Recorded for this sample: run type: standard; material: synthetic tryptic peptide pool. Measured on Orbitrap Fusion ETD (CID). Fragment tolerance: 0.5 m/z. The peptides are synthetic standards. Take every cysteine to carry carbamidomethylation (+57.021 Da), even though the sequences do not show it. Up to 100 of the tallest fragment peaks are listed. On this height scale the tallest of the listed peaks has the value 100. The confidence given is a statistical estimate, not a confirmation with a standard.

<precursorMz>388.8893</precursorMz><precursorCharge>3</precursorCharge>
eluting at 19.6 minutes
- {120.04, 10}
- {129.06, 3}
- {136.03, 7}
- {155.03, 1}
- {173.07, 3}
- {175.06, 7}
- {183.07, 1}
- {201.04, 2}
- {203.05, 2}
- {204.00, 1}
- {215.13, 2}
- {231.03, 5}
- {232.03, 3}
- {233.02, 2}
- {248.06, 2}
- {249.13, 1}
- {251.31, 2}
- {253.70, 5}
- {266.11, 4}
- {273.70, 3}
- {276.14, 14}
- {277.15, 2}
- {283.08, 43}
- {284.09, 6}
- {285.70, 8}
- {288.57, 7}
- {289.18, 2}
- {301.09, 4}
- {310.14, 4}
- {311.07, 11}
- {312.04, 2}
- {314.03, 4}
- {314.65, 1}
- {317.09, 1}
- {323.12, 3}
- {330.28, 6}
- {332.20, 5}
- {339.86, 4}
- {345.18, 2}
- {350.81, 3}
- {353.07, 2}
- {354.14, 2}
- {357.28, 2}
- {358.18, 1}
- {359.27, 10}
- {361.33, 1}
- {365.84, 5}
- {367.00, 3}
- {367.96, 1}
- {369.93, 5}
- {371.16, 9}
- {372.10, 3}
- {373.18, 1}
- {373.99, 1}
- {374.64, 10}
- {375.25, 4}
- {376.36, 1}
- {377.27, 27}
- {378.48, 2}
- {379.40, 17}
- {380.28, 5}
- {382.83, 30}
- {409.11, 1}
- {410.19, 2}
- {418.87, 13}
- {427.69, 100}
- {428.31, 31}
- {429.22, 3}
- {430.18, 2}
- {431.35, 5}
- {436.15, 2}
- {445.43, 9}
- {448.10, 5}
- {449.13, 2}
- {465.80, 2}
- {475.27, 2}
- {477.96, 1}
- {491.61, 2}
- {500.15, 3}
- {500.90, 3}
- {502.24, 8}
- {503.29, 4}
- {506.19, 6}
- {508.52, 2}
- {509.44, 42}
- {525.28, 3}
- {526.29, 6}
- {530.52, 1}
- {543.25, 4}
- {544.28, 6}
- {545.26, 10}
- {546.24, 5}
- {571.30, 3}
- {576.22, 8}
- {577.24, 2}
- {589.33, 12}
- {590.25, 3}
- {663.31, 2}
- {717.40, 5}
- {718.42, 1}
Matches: {"FYHKSLLTR": "99%"}
PTMs: none
Molecular formula: C55H85N15O13
Theoretical neutral mass: 1163.6451 Da
Precursor mass error: +0.8 ppm
Observed mass: 1163.646 Da
Specificity: one end was not made by the enzyme
Ions assigned: 120.04 imm F | 136.03 imm Y | 175.06 y1 | 276.14 y2 | 283.08 a2 | 285.70 y7+++ | 311.07 b2 | 359.27 y6++ | 371.16 y3-H2O | 372.10 y3-H2O isotope | 382.83 p-H2O+++ | 418.87 y7-H2O++ | 427.69 y7++ | 445.43 b7++ | 448.10 b3 | 449.13 b3 isotope | 502.24 y4 | 503.29 y4 isotope | 509.44 y8++ | 576.22 b4 | 577.24 b4 isotope | 589.33 y5 | 590.25 y5 isotope | 717.40 y6 | 718.42 y6 isotope